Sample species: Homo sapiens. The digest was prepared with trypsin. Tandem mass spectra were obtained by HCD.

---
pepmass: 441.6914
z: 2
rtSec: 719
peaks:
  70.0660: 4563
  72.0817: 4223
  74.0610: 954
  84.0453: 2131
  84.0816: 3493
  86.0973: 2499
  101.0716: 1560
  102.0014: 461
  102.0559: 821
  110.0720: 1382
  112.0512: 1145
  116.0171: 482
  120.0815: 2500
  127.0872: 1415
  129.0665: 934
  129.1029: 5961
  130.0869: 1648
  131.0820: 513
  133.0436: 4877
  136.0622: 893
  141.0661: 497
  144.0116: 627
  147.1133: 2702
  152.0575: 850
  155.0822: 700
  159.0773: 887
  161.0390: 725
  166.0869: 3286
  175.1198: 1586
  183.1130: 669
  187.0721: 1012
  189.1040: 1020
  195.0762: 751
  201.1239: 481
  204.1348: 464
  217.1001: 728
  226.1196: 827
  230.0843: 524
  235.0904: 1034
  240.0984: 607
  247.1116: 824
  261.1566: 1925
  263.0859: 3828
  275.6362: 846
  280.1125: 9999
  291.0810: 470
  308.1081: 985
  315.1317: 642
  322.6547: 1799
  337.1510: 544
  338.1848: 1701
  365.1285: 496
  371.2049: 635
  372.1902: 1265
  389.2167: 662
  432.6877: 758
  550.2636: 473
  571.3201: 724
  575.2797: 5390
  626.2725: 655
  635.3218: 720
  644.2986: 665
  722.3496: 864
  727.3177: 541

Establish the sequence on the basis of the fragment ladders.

Precursor (2+) at m/z 441.6914: neutral mass 881.368 Da.

y ions read from the C-terminal end; the starting point is water plus a proton (19.018):
y1 147.1133: +128.0955 = K
y2 261.1566: +114.0433 = N
y3 389.2167: +128.0601 = Q
y? 575.2797: +186.0630 = perhaps W, or A + D, or E + G (order unknown)
y? 722.3496: +147.0699 = F
Subtract the last y ion from the whole peptide (MH+): 160.03 = C(+57.02)

b series, read from the N-terminus, beginning at a proton (1.007):
b2 308.1081: +307.1008 = perhaps C(+57.02) + F (order unknown)
b3 365.1285: +57.0204 = G

Between the cleavages of b 365.1285 and y 389.2167, by the precursor mass: 129.04 = E

With a calculated mass of 881.370 Da, C(cam)FGEQNK is the matched peptide.

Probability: 0.99
Peak annotations: 280.1125 = a2 | 129.1029 = y1-18 | 575.2797 = y5 | 133.0436 = a1 | 84.0816 = immonium K-17 | 147.1133 = y1 | 120.0815 = immonium F | 84.0453 = immonium E-18 | 261.1566 = y2 | 130.0869 = y1-17 | 101.0716 = immonium Q | 372.1902 = y3-17 | 308.1081 = b2 | 722.3496 = y6 | 102.0559 = immonium E | 432.6877 = precursor-18(2+) | 389.2167 = y3 | 315.1317 = int. GEQ | 371.2049 = y3-18 | 365.1285 = b3